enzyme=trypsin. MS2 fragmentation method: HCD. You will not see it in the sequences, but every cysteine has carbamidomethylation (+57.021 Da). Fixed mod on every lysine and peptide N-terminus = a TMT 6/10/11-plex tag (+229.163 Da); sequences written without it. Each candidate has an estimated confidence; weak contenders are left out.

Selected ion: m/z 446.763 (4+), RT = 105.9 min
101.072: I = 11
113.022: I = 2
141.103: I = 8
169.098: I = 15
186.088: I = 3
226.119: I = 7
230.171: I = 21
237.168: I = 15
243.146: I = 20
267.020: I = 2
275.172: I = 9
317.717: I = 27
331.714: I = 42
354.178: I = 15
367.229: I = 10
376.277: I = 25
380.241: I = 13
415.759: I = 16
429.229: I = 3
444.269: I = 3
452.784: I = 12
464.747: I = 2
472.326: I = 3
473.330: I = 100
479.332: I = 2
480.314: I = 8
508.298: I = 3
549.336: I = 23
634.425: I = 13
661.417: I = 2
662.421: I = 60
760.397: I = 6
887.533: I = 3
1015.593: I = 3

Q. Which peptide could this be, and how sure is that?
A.
#1 HLS(ph)LPAGQVVPK (prob. 0.99)

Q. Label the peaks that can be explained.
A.
101.072,imm Q
141.103,internal-PA-28
169.098,internal-PA
186.088,internal-GQ
226.119,internal-PAG
230.171,whole tag
237.168,y(2)^2
275.172,b(3)-98^2
331.714,b(4)-98^2
354.178,internal-PAGQ
367.229,b(1)
376.277,y(1)
380.241,b(5)-98^2
415.759,b(6)-98^2
429.229,b(5)^2
444.269,b(7)-98^2
464.747,b(6)^2
473.330,y(2)
480.314,b(2)
508.298,b(8)-98^2
549.336,b(3)-98
662.421,b(4)-98
760.397,b(4)
887.533,b(7)-98
1015.593,b(8)-98

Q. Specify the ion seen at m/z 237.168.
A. The annotation at m/z 237.168 is y(2)^2, which stands for the last 2 residues (PK), charge 2+.

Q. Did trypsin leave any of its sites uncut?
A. No.